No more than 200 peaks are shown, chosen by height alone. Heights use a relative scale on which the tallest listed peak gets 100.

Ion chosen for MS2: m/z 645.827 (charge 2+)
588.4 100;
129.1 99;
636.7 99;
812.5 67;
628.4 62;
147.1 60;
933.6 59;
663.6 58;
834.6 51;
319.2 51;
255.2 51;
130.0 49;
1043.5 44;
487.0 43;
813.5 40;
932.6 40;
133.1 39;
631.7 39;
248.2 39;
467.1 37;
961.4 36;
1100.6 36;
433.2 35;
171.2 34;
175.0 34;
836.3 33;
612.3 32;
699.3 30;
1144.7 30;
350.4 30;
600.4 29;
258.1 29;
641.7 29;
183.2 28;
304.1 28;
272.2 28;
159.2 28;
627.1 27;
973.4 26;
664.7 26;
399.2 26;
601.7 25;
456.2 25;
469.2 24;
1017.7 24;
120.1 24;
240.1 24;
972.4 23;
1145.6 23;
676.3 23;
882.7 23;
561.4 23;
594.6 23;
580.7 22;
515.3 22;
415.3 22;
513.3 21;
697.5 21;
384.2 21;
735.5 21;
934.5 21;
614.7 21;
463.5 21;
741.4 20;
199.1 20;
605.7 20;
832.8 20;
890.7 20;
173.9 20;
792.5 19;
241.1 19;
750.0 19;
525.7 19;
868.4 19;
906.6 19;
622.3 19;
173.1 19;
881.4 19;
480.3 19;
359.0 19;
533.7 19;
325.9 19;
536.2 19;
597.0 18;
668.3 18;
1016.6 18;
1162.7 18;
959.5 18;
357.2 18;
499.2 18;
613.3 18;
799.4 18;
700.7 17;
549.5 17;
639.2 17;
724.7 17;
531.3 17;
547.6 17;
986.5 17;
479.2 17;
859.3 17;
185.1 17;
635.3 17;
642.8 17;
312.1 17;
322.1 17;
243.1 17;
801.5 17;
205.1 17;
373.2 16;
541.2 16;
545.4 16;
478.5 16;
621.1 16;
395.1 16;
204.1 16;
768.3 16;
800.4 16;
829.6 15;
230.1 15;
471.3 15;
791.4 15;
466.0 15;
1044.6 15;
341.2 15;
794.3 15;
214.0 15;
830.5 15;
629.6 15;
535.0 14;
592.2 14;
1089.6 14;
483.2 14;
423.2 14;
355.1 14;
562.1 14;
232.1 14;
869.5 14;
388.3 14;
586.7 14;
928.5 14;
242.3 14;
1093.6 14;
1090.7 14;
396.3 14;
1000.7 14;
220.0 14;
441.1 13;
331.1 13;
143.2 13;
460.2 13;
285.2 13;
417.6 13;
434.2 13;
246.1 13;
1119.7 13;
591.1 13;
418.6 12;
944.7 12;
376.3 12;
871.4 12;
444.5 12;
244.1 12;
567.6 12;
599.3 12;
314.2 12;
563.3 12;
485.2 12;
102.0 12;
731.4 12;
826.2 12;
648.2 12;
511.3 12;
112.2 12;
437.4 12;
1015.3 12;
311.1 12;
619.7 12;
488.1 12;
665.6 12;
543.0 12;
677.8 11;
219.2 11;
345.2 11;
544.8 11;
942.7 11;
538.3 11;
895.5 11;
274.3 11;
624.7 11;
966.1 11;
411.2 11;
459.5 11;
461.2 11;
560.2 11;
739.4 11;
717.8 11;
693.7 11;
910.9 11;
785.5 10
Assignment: DRIQDALC[+57.0215]ATK
Est. probability: 0.99
Close rivals: none
Calculated mass: 1289.6398 Da | Explained intensity: 24% | Backbone bonds with an ion: 10 of 10 | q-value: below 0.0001 | Organism: Toxoplasma gondii | Observed mass: 1289.639 Da
Labelled peaks:
- y10^2, 588.4
- y1-18, 129.1
- precursor-18^2, 636.7
- b7, 812.5
- b5, 628.4
- y1, 147.1
- y6, 663.6
- y3, 319.2
- b2-17, 255.2
- b9, 1043.5
- b7 iso1, 813.5
- y2, 248.2
- b6, 699.3
- b10, 1144.7
- b2, 272.2
- y6 iso1, 664.7
- b8, 972.4
- b10 iso1, 1145.6
- b4, 513.3
- y8, 906.6
- y4, 479.2
- b9 iso1, 1044.6
- b5 iso1, 629.6

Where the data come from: Derived from Toxoplasma gondii. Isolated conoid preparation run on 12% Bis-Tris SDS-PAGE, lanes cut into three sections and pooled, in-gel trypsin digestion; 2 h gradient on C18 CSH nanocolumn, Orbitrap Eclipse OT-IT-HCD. Proteins were cut into peptides with trypsin. Instrument | Orbitrap Eclipse. Expect fragment mass errors of up to 0.5 m/z.